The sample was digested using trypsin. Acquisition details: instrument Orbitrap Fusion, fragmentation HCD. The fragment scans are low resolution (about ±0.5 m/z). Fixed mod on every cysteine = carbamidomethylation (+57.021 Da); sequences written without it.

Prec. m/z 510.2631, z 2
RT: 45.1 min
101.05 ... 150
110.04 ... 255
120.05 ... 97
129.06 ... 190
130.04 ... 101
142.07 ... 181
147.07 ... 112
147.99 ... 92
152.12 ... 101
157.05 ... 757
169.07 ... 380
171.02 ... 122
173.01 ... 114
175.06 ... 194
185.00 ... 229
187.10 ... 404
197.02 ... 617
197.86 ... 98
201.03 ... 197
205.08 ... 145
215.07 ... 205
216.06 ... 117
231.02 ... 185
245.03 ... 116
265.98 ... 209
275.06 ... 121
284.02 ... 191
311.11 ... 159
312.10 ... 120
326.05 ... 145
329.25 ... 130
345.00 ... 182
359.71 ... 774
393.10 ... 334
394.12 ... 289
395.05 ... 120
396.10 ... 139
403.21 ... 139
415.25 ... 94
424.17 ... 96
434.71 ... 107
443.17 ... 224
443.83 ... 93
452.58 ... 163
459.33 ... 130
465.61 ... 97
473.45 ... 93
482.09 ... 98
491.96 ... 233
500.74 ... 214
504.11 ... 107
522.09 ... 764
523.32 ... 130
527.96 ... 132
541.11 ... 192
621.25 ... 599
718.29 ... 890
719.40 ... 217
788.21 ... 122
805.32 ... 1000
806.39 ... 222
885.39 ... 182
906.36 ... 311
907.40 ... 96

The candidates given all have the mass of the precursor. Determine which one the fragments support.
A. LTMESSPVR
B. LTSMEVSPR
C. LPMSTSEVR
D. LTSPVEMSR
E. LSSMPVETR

D (LTSPVEMSR). The b and y ion matches total 5 for A, 7 for B, 3 for C, 11 for D and 4 for E.

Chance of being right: 99%
Identified fragments:
mz,ion
157.05,y1-H2O
175.06,y1
187.10,a2
197.02,b2-H2O
215.07,b2
245.03,y2-NH3
284.02,b3-H2O
311.11,y5 2+
359.71,y6 2+
393.10,y3
403.21,y7 2+
522.09,y4
621.25,y5
718.29,y6
719.40,y6 isotope
805.32,y7
806.39,y7 isotope
906.36,y8
907.40,y8 isotope